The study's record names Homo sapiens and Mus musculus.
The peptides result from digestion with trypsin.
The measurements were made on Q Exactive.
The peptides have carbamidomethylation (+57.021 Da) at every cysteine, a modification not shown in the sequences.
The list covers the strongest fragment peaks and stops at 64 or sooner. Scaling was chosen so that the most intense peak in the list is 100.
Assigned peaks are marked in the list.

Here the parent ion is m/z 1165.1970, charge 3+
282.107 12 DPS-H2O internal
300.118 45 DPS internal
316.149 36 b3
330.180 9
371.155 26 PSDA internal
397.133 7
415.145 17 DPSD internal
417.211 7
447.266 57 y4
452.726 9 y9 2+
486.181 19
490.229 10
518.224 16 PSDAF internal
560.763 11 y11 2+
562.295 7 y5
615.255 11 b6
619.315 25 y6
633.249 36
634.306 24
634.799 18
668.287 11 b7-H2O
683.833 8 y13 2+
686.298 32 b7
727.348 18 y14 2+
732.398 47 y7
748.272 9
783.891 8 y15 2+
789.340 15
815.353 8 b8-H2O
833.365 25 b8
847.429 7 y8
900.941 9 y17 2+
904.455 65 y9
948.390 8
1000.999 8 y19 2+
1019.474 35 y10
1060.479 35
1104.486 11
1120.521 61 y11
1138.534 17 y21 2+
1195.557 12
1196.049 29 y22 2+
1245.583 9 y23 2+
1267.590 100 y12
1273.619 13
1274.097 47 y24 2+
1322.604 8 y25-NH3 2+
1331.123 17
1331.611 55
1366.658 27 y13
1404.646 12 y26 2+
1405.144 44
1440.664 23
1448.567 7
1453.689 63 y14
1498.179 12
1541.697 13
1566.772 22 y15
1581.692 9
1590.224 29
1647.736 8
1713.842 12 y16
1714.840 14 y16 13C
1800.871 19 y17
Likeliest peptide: SLDPSDAFNGVDCN[Deamidated]SLSFLSVFTDGDLGDSGKR
Conf.: 75%
Competing matches: SLDPSDAFN[Deamidated]GVDCNSLSFLSVFTDGDLGDSGKR 20%
Positional isomers that this scan does not fully resolve.
Observed mass: 3492.569 Da